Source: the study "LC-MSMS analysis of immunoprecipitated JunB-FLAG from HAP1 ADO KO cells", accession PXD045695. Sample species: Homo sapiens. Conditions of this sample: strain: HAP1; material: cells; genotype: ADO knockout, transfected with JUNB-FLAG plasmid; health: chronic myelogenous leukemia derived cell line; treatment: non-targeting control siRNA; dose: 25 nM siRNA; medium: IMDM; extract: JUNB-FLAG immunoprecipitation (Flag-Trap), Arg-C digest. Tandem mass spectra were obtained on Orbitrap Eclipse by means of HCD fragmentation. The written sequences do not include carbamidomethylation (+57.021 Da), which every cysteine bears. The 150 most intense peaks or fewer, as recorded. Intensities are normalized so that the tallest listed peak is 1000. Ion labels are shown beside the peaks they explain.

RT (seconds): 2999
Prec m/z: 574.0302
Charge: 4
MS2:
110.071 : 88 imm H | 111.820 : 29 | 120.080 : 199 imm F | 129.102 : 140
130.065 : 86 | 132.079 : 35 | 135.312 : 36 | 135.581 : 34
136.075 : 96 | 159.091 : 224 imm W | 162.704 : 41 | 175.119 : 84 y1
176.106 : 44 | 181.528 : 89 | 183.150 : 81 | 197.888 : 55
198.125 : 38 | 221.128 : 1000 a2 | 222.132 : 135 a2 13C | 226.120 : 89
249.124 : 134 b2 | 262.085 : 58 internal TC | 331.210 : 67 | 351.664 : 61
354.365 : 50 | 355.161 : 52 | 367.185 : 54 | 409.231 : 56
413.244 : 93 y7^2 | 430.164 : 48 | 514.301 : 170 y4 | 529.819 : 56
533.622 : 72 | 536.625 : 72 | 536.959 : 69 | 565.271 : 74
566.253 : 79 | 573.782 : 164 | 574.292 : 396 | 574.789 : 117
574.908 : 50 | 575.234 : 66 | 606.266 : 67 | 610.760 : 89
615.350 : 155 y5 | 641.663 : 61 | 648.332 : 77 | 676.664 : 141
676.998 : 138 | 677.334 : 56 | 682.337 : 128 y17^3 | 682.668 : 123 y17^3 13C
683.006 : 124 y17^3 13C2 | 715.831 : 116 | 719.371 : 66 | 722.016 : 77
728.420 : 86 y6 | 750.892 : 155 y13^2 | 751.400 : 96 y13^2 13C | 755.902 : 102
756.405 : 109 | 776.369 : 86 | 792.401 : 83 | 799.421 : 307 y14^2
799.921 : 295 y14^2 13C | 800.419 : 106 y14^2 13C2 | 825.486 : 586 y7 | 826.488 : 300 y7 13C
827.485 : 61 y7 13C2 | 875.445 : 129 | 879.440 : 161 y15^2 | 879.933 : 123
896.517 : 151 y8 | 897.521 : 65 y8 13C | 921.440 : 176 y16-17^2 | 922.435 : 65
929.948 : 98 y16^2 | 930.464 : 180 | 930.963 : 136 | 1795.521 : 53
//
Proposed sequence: TFWTCPHCGLHAPLTPLER, 99%
Precursor mass error: -0.7 ppm
Matched intensity: 55%
Cleavages seen: 11 of 18
Organism: Homo sapiens
Order not shown by the fragments: T1-F2, H7-H11, P16-E18